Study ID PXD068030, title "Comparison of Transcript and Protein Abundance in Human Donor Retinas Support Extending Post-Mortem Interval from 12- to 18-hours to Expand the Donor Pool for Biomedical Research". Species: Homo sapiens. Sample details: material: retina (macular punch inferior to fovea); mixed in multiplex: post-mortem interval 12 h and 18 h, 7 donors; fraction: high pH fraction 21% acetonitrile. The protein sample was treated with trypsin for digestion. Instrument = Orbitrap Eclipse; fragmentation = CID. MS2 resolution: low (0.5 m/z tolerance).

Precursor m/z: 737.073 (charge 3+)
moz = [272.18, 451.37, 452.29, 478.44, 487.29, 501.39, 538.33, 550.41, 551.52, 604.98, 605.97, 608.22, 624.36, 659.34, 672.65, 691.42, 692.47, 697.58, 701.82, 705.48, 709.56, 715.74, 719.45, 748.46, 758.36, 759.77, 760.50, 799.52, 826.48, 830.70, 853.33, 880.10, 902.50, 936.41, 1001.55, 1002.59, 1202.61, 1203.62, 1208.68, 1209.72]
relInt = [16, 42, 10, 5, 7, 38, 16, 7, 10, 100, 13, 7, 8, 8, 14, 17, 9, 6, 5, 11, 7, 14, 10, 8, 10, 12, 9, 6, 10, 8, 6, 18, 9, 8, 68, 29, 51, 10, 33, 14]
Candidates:
#1 [+304.2071]-TEGVGPGVPGEVEM[+15.9949]VK[+304.2071] | 99%
Calculated monoisotopic mass: 2208.1957 Da
Cleavages seen: 7 of 15
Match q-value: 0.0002
Source protein: Mitogen-activated protein kinase 3 (MAPK3, P27361)
Neutral mass: 2208.197 Da
Order not shown by the fragments: T1-V4, P6-V8, P9-V12
What each peak is: 451.37 is y1; 452.29 is y1 iso1; 501.39 is b8++; 550.41 is y2; 604.98 is y8++; 691.42 is b4; 697.58 is y3; 748.46 is b5; 759.77 is y12++; 826.48 is y4; 830.70 is b14++; 880.10 is b15++; 902.50 is b7 or y15++; 1001.55 is b8; 1002.59 is b8 iso1; 1208.68 is y8; 1209.72 is y8 iso1